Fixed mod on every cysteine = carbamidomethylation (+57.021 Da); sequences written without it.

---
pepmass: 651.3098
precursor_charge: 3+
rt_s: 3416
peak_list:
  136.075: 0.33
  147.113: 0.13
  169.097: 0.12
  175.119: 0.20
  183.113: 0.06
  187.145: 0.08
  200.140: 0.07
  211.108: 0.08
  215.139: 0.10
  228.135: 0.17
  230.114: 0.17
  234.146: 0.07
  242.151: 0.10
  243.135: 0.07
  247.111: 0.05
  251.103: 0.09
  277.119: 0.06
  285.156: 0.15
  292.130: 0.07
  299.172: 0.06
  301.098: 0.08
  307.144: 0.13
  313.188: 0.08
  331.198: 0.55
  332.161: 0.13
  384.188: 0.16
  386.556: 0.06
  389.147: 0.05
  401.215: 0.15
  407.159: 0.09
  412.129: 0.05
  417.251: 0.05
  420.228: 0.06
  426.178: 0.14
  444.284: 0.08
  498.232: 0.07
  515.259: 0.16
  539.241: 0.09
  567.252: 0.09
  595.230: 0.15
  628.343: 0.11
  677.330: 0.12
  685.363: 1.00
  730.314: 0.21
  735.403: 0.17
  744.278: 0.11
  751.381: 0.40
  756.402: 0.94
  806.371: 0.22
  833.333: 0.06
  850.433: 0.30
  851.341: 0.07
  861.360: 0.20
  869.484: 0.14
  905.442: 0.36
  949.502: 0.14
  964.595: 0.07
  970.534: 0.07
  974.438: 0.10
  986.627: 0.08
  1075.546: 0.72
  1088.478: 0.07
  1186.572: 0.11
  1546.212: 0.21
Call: TQFEESEMTLAGINPER
ID confidence: 99%
Not ruled out: none close
Formula: C82H130N22O31S
Calculated monoisotopic mass: 1950.8993 Da
Intensity explained: 33%
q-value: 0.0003
From protein: CTP synthase (pyrG, A0A0B7GX09)
Stretches of unproven order: T1-Q2, F3-E7, P15-E16
What each peak is:
175.119 → y1
230.114 → b2
242.151 → internal LAG
285.156 → internal GIN
384.188 → y3-NH3
401.215 → y3
498.232 → y4-NH3
515.259 → y4
628.343 → y5
685.363 → y6
756.402 → y7
833.333 → b7-H2O
851.341 → b7
869.484 → y8
970.534 → y9
Probable second peptide in the scan: EWQCGTIQVDYQLPSK (3+, m/z 651.31): y1 147.113, y2 234.146, y3 331.198, y4 444.284, y6 735.403, y7 850.433, y8 949.502

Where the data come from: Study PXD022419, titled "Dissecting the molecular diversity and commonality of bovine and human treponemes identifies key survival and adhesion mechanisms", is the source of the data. Experimental condition: organism: Treponema phagedenis; material: cell pellet. Digestion protease: trypsin. The spectra were recorded on Q Exactive.